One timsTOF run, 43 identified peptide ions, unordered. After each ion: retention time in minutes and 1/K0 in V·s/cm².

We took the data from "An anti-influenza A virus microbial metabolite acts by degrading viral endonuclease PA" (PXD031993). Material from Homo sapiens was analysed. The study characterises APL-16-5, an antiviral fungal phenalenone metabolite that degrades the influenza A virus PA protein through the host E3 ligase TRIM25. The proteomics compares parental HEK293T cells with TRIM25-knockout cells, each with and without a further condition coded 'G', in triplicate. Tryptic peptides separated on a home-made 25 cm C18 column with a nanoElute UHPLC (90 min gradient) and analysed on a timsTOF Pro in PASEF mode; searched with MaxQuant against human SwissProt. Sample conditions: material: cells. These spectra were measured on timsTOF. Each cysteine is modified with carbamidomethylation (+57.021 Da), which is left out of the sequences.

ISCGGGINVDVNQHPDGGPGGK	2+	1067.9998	27.1	1.180
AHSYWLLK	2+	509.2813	39.6	0.893
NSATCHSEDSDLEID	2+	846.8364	24.9	1.039
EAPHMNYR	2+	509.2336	9.7	0.846
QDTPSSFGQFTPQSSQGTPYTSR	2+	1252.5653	46.8	1.297
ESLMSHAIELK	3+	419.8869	40.4	0.787
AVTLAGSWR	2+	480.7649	37.8	0.836
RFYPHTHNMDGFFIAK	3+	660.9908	37.6	0.920
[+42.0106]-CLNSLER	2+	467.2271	15.4	0.865
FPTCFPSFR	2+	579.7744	60.2	0.907
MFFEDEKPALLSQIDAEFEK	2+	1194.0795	80.5	1.296
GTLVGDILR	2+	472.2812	54.4	0.836
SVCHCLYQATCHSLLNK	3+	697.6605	33.0	0.947
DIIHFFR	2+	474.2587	57.7	0.830
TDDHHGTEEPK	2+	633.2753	4.2	0.916
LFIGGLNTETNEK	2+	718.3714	46.9	1.003
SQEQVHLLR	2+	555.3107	19.2	0.918
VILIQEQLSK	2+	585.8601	45.5	0.925
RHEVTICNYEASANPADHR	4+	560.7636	18.4	0.867
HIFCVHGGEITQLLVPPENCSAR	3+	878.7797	60.0	0.975
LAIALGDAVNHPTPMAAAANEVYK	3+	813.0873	61.2	0.981
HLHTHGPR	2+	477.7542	2.1	0.831
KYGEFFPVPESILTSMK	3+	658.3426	79.6	0.847
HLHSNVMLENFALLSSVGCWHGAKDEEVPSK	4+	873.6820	86.7	1.039
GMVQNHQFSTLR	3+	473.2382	23.5	0.802
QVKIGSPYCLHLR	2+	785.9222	16.1	1.133
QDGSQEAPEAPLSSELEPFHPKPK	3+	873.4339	46.1	1.012
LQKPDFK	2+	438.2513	13.5	0.770
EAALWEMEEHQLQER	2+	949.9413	52.0	1.179
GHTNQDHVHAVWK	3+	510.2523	8.6	0.790
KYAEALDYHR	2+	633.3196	13.9	0.942
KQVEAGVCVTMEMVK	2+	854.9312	41.4	1.095
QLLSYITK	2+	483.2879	44.0	0.840
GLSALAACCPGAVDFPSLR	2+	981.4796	70.8	1.165
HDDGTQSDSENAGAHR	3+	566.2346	6.4	0.848
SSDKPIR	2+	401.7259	6.2	0.788
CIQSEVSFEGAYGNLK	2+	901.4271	51.6	1.128
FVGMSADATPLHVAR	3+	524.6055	43.7	0.795
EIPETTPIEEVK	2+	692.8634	39.9	0.984
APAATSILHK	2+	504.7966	18.3	0.861
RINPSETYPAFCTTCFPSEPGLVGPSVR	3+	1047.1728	66.1	1.064
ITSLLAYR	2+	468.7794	43.9	0.836
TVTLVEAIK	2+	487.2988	43.4	0.830